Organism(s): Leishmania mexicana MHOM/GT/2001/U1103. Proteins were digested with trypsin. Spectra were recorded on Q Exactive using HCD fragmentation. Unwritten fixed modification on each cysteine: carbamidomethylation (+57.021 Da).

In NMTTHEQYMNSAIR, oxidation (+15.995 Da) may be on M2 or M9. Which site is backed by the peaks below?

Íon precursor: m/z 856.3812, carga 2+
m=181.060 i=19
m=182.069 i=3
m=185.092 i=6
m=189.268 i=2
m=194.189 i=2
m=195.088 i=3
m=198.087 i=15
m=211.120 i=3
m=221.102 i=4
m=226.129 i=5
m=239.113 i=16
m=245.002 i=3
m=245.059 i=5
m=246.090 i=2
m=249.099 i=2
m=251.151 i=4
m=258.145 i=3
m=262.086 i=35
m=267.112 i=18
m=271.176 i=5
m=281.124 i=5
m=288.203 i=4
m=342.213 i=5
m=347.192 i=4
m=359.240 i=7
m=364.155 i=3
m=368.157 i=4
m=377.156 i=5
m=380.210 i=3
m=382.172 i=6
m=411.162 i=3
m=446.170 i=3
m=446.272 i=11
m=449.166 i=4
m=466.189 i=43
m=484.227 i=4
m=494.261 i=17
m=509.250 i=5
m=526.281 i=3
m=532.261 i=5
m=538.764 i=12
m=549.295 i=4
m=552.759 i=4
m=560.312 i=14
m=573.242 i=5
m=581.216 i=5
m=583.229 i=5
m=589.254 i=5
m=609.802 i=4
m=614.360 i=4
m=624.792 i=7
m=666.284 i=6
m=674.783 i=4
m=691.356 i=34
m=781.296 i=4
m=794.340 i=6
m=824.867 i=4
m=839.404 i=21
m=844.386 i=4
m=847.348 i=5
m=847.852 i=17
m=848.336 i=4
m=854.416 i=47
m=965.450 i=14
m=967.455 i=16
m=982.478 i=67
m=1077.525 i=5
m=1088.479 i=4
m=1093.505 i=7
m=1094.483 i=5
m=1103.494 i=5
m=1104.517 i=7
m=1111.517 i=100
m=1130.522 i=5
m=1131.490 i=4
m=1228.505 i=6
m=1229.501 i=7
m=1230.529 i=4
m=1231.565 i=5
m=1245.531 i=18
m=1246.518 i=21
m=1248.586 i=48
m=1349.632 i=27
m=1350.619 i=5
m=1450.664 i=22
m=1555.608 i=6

Compatible with y8 at 982.478, y9 at 1111.517 and y10 at 1248.586: M2. Not compatible: M9. Assigned site M2: NM[Oxidation]TTHEQYMNSAIR.

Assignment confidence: confident, 99%
Labelled peaks: 198.09 [b2-CH4SO], 211.12 [int TH-CO], 221.10 [int TH-H2O], 239.11 [int TH], 245.06 [b2-NH3], 246.09 [int MN], 262.09 [b2], 271.18 [y2-NH3], 288.20 [y2], 342.21 [y3-NH3], 359.24 [y3], 368.16 [int THE], 446.17 [b4-H2O], 446.27 [y4], 560.31 [y5], 583.23 [b5-H2O], 624.79 [y10++], 666.28 [b6-CH4SO], 691.36 [y6], 794.34 [b7-CH4SO], 854.42 [y7], 965.45 [y8-NH3], 982.48 [y8], 1093.51 [y9-H2O], 1094.48 [y9-NH3], 1111.52 [y9], 1248.59 [y10], 1349.63 [y11], 1450.66 [y12]